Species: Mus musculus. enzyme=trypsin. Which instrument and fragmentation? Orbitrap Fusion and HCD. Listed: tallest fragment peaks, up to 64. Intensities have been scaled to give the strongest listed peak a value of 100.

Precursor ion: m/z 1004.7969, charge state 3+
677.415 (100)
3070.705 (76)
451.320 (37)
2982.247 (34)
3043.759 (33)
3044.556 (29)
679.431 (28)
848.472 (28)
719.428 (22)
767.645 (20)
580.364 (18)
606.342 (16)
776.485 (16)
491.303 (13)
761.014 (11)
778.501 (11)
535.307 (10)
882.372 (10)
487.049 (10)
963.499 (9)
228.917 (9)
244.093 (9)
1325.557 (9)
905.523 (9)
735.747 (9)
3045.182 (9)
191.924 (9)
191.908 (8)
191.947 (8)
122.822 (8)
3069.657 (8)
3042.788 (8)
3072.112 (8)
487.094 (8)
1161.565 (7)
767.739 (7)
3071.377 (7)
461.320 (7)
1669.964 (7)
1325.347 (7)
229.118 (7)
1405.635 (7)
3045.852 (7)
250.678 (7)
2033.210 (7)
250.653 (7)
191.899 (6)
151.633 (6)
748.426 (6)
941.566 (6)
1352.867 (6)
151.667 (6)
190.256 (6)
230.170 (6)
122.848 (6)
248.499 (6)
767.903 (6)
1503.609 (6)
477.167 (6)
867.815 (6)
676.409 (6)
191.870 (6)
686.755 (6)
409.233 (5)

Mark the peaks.
451.320 (y1 +K[TMTpro]); 580.364 (y2 +E); 677.415 (y3 +P); 776.485 (y4 +V); 905.523 (y5 +E); 535.307 (b2 +[TMTpro]-TE); 606.342 (b3 +A); 719.428 (b4 +L); 848.472 (b5 +E); 963.499 (b6 +D); 1503.609 (b10); 1161.565 (b8-H3PO4); 1405.635 (b10-H3PO4)

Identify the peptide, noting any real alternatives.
{"[TMTpro]-TEALEDS[Phospho]EDEDQDFVEVPEK[TMTpro]": "99%"}

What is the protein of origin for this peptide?
UV-stimulated scaffold protein A (Uvssa, Q9D479), residues 397 to 416.

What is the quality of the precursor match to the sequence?
+0.6 ppm, based on a calculated m/z of 1004.7963.

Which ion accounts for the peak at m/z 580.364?
The m/z 580.364 peak is y2, meaning the last 2 residues (EK), charge 1+.